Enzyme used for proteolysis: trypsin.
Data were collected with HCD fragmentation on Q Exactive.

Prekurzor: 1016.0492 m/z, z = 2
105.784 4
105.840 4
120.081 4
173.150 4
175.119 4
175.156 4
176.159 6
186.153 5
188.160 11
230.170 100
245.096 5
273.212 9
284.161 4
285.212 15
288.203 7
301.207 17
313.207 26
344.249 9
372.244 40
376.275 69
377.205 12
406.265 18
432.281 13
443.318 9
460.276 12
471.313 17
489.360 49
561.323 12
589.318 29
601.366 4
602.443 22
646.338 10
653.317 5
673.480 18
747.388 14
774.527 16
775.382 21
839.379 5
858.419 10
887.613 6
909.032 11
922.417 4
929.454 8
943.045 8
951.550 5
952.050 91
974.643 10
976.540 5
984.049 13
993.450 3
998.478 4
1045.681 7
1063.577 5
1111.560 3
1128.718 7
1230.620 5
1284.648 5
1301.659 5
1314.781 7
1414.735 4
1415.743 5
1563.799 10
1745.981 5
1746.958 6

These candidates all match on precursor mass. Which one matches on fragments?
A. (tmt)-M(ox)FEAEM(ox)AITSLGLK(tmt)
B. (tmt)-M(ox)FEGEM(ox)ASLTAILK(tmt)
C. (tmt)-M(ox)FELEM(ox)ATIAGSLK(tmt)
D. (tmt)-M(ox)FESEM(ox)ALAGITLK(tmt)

The answer is B. Matches (b and y ions) = 4 for A, 11 for B, 4 for C and 4 for D.

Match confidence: near certain, 99%
Fragment assignments:
whole tag: 230.170
y1: 376.275
y2: 489.360
b3-CH4SO: 589.318
y3: 602.443
b5-CH4SO: 775.382
y4: 673.480
y5: 774.527
p-CH4SO^2: 984.049
b2-CH4SO: 460.276
b1: 377.205
b4-CH4SO: 646.338
y7: 974.643
y9-CH4SO: 1128.718
y8: 1045.681
y11-CH4SO: 1314.781
y6: 887.613
b5: 839.379
b3: 653.317
b6-CH4SO: 922.417
imm(F): 120.081
b7-CH4SO: 993.450